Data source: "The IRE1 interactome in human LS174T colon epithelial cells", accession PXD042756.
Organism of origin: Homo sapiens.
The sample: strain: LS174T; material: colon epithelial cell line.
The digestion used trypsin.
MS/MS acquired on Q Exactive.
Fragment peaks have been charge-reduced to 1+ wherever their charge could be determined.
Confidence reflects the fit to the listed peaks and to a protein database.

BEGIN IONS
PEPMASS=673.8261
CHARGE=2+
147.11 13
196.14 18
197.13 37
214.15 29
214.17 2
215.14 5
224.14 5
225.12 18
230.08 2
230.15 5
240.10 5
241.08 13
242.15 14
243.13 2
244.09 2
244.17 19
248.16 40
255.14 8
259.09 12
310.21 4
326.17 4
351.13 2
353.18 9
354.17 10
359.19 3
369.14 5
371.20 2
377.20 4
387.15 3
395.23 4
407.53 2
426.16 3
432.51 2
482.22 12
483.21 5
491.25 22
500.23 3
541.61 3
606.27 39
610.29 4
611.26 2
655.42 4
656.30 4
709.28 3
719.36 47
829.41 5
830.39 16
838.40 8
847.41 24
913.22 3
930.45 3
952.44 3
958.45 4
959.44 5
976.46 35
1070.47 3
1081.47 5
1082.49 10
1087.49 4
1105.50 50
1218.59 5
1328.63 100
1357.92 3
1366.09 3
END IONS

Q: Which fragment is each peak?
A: 1105.50 is y9, 719.36 is y6, 248.16 is y2, 606.27 is y5, 976.46 is y8, 214.15 is a2, 847.41 is y7, 491.25 is y4, 225.12 is b2-NH3, 830.39 is y7-NH3, 242.15 is b2, 241.08 is int(EE-H2O), 147.11 is y1, 259.09 is int(EE), 482.22 is b4-H2O, 354.17 is b3-NH3, 353.18 is b3-H2O, 838.40 is b7-H2O, 1218.59 is y10, 224.14 is b2-H2O, 369.14 is int(EEQ-H2O), 829.41 is y7-H2O, 959.44 is y8-NH3, 215.14 is int(LE-CO), 1081.47 is b9-H2O, 483.21 is b4-NH3, 230.15 is y2-H2O, 958.45 is y8-H2O, 610.29 is b5-H2O, 377.20 is y3, 1087.49 is y9-H2O, 952.44 is b8-H2O, 387.15 is int(EEQ), 500.23 is b4, 359.19 is y3-H2O, 371.20 is b3, 230.08 is int(DN), 611.26 is b5-NH3, 243.13 is int(LE), 244.09 is int(NE)

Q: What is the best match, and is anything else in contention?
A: QLEEQLDNETK, probability 99%

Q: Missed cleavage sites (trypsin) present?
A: No.